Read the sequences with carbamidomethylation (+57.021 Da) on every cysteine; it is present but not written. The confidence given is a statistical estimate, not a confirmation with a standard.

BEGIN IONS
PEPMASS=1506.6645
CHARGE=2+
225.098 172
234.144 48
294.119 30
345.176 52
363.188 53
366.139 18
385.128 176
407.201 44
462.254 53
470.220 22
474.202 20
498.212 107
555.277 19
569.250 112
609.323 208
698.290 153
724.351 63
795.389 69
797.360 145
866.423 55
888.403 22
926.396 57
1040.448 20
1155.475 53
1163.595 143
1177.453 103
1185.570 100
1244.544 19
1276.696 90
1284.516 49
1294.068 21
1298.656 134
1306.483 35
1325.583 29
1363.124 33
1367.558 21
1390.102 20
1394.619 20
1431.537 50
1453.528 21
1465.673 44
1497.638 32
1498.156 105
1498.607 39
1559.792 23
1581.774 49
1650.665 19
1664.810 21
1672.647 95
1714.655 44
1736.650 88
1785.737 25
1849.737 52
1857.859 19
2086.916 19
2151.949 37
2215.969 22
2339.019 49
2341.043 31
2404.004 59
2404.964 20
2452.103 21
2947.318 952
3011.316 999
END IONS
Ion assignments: y2 +SK = 234.144, y3 +E = 363.188, y4 +V = 462.254, y5 +F = 609.323, y6 +D = 724.351, y7 +A = 795.389, y8 +A = 866.423, y11 +PSL = 1163.595, y15 = 1581.774, y17 +EM(+15.99) = 1857.859, y19 +ND = 2086.916, y20 +E = 2215.969, y25++ = 1394.619, b2 +SH = 225.098, b3 +C = 385.128, b4 +I = 498.212, b5 +A = 569.250, b6 +E = 698.290, b7 +V = 797.360, b8 +E = 926.396, b9 +N = 1040.448, b10 +D = 1155.475, b11 +E = 1284.516, b12 +M(+15.99) = 1431.537, b15 +PAD(+21.98) = 1736.650, b16 +L = 1849.737, b22 = 2404.004, b24++ +FV = 1325.583, b25++ +E = 1390.102, y3-H2O = 345.176, y16-CH4SO = 1664.810, b12-CH4SO = 1367.558, b15-CH4SO = 1672.647, b16-CH4SO = 1785.737, a4 = 470.220, p-NH3++ = 1498.156, int CIAE = 474.202, int PSLAAD = 555.277
Ranking:
- SHCIAEVENDEM(+15.99)PADLPSLAADFVESK, carrying a sodium ion in place of a proton (+21.982 Da) at an undetermined site, 0.90
Protein match: Albumin (ALB, P02768) | Location: 311-337 | Species: Homo sapiens

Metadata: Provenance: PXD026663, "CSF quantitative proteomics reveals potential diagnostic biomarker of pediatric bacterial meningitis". The specimen is from Homo sapiens. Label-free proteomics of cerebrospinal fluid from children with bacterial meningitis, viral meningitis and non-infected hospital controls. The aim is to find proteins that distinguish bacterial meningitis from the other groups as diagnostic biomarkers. Recorded for this sample: material: cerebrospinal fluid. The digestion used trypsin. Recorded on Q Exactive. Peaks come from MaxQuant's processed lists, in which most multiply charged fragments are given as 1+.